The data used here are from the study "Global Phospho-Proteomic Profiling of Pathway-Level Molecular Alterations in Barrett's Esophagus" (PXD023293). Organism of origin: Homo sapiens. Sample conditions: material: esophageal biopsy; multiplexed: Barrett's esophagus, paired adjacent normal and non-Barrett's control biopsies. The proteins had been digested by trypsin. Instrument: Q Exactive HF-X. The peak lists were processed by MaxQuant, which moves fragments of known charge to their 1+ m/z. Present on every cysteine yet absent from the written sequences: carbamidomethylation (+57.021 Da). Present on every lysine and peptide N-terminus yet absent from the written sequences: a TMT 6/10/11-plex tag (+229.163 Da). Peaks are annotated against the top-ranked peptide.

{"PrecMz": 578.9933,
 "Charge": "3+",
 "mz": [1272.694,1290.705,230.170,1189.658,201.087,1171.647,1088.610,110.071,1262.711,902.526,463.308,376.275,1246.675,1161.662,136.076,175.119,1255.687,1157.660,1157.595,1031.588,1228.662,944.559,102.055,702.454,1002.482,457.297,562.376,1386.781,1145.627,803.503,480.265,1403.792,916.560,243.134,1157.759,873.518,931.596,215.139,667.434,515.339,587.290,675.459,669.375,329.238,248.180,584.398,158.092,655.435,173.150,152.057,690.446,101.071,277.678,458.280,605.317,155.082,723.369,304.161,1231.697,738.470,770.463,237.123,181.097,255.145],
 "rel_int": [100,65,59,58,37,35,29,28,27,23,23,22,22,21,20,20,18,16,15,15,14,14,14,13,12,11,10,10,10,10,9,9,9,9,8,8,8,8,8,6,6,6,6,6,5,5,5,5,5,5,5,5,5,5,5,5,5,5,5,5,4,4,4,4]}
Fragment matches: 376.275 [y1 +K]; 463.308 [y2 +S]; 562.376 [y3 +V]; 675.459 [y4 +L]; 329.238 [b1 +V]; 458.280 [b2 +E]; 605.317 [b3 +M(+15.99)]; 669.375 [b4-CH4SO]; 101.071 [imm(Q)]; 102.055 [imm(E)]; 230.170 [intact tag]
Leading candidate: VEM(+15.99)QPTELVSK (firm, 99%)
Modified residues: oxidation on M3
Bonds covered: 7 of 10
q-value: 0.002
Observed mass: 1733.958 Da
Order not fixed by the main ion series: Q4-E7